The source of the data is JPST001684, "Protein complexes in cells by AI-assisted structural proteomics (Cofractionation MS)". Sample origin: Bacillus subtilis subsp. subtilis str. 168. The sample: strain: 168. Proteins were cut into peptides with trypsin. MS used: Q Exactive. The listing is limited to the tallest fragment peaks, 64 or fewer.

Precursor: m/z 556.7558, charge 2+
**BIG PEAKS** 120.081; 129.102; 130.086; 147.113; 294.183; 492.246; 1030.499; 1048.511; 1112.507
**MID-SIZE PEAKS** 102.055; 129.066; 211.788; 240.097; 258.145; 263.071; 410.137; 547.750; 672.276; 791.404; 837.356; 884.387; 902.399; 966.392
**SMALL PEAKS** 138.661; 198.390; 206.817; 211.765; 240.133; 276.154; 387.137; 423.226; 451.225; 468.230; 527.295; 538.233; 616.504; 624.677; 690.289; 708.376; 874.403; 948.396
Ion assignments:
102.055  a1
120.081  imm F
129.102  y1-H2O
130.086  y1-NH3
147.113  y1
240.097  b2-H2O
258.145  y2-H2O
276.154  y2
387.137  b3-H2O
423.226  y3
547.750  precursor-H2O^2+
672.276  b5-H2O
690.289  b5
708.376  y5
791.404  y6-CH4SO
837.356  b6
902.399  b7-CH4SO
948.396  b7-H2O
966.392  b7
1112.507  precursor
Proposed peptide: EQM(ox)REFEK
Probability: 99%
Modifications: oxidation on M3 | Formula: C46H73N13O17S | Mass error: +0.2 ppm | Explained intensity: 59% | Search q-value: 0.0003 | Source protein: Protein translocase subunit SecA (secA, P28366) | Taxon: Bacillus subtilis | Order not shown by the fragments: E1-M3, R4-E5